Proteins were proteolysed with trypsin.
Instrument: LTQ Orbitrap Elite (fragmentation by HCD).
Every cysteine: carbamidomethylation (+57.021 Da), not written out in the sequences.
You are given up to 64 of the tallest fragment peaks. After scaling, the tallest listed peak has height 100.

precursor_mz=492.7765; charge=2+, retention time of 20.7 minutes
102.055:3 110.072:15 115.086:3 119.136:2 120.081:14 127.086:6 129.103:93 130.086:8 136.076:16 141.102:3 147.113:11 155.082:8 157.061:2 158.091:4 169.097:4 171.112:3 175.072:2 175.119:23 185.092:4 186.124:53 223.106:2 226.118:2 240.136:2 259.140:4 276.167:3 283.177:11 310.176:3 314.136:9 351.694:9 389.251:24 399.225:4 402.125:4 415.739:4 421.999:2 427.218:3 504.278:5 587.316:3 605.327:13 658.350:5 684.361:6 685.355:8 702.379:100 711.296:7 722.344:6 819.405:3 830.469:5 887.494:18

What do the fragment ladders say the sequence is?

In neutral form, the 2+ precursor at m/z 492.7765 has a mass of 983.538 Da.

y series, read from the C-terminus, beginning at water plus a proton (19.018):
y1 175.119: +156.101 = R
y2 276.167: +101.048 = T
y3 389.251: +113.084 = L/I
y4 504.278: +115.027 = D
y5 605.327: +101.049 = T
y6 702.379: +97.052 = P
y7 830.469: +128.090 = K
y8 887.494: +57.025 = G
From: last y ion; to: whole peptide (MH+); difference: 97.05 = P

Reading the b ions from the N-terminus, with a proton (1.007) as the start:
b2 155.082: +154.075 = tentatively G + P, order unknown
b3 283.177: +128.095 = K

matched_peptide = PGKPTDLTR; calculated_mass = 983.540 Da. The masses do not tell L from I, so that choice is not read from the ladders.

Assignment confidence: 0.99
Annotated peaks: a2 127.086; b2 155.082; y1-NH3 158.091; y1 175.119; int(GK) 186.124; y2-NH3 259.140; y2 276.167; b3 283.177; int(PTD) 314.136; y6++ 351.694; y3 389.251; y7++ 415.739; int(PTDL) 427.218; y4 504.278; y5-H2O 587.316; y5 605.327; y6-NH3 685.355; y6 702.379; y7 830.469; y8 887.494